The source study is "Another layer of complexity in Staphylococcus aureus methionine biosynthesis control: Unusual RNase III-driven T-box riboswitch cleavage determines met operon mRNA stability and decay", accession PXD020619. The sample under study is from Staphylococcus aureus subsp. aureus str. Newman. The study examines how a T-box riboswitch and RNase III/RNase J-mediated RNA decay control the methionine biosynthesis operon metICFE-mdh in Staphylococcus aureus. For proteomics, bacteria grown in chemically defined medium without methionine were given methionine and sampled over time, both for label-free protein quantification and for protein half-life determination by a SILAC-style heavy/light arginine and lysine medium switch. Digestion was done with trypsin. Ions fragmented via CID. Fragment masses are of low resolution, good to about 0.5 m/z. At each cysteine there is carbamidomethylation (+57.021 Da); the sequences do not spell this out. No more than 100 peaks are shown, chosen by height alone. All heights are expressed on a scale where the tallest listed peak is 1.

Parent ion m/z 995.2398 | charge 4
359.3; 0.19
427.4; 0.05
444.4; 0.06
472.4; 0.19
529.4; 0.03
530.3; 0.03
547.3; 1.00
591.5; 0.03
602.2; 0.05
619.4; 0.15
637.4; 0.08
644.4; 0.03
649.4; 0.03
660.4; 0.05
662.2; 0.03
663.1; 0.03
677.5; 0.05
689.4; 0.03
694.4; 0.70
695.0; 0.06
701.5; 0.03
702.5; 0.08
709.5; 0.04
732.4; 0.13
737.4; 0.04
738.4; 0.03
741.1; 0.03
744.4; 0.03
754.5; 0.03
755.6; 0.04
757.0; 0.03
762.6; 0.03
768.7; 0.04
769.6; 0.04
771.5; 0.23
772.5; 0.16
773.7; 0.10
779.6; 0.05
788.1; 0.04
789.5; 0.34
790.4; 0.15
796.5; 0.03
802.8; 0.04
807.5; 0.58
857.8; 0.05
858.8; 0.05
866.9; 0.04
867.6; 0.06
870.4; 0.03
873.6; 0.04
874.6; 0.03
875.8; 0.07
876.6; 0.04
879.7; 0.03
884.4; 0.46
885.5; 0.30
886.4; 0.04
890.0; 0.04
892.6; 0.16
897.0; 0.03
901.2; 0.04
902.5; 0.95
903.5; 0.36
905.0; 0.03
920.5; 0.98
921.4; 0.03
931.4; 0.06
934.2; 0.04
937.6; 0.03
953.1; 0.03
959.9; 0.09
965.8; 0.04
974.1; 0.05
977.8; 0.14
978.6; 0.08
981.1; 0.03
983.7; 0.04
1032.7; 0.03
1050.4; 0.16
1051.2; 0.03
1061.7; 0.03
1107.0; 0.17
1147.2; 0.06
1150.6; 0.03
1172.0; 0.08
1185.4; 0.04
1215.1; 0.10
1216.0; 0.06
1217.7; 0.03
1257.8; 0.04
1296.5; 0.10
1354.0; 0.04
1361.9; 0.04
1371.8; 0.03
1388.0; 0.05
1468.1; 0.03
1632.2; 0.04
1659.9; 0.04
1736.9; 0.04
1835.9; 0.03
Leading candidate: no peptide assigned
Neutral mass: 3976.930 Da